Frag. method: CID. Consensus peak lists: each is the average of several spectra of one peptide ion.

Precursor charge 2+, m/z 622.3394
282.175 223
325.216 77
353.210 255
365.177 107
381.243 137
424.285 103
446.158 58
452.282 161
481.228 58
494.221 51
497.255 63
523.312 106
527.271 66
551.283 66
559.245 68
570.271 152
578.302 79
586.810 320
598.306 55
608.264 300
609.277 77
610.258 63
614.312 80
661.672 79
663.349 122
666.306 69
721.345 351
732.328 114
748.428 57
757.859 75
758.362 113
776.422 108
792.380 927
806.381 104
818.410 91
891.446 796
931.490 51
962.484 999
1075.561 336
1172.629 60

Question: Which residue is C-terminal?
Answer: K, lysine.

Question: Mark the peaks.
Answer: 282.175 = b3+, 325.216 = a4+, 353.210 = b4+, 365.177 = y3+, 381.243 = int PIAV, 424.285 = a5+, 452.282 = b5+, 494.221 = y4+, 523.312 = b6+, 578.302 = y11-NH3++, 586.810 = y11++, 608.264 = y5+, 609.277 = y5+ isotope, 721.345 = y6+, 792.380 = y7+, 891.446 = y8+, 962.484 = y9+, 1075.561 = y10+, 1172.629 = y11+

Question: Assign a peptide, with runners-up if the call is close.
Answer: APIAVAINEMSK
How sure: confident, 99%

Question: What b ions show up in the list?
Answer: b3, b4, b5 and b6.

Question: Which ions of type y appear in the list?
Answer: y3, y4, y5, y6, y7, y8, y9, y10 and y11.

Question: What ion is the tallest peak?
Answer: The annotation at m/z 962.484 is y9+, which stands for the last 9 residues (AVAINEMSK), charge 1+.